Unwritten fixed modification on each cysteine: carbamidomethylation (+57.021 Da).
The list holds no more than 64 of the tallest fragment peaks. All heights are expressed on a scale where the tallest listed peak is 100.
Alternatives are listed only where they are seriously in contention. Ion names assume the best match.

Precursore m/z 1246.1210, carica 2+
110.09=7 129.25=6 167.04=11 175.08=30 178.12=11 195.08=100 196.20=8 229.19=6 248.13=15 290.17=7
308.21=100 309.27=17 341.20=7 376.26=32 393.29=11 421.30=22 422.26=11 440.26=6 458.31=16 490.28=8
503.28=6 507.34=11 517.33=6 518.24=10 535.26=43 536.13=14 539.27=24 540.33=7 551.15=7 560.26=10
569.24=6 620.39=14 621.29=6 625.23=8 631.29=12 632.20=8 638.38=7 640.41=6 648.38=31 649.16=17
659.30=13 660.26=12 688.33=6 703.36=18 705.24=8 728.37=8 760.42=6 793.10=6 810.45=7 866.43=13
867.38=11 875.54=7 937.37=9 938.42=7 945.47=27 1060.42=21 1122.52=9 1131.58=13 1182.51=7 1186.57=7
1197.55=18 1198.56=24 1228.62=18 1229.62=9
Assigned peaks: 248.13 y2 | 376.26 y4 | 539.27 y5 | 638.38 y6 | 866.43 y9 | 937.37 y10 | 1197.55 y12 | 195.08 b2 | 308.21 b3 | 421.30 b4 | 535.26 b5 | 648.38 b6 | 1122.52 b23^2 | 290.17 b3-H2O | 517.33 b5-H2O | 518.24 b5-NH3 | 631.29 b6-NH3 | 688.33 b7-NH3 | 875.54 b9-H2O | 167.04 a2 | 393.29 a4 | 507.34 a5 | 620.39 a6 | 110.09 imm(H) | 536.13 b5 iso1 | 540.33 y5 iso1 | 938.42 y10 iso1
Peptide matches:
1) GHIINIGSTAGSWPYAGGNVYGATK: 99%
Calculated mass: 2490.2292 Da | Precursor mass error: -0.7 ppm | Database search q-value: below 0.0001 | Precursor neutral mass: 2490.227 Da

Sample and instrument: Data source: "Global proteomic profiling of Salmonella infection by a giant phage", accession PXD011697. The sample is from Salmonella phage SPN3US. The sample: material: cells; medium: M9CA medium with glucose. Peptides were generated by digestion with trypsin. Acquired on Orbitrap Fusion Lumos. MS2 resolution: low (0.5 m/z tolerance).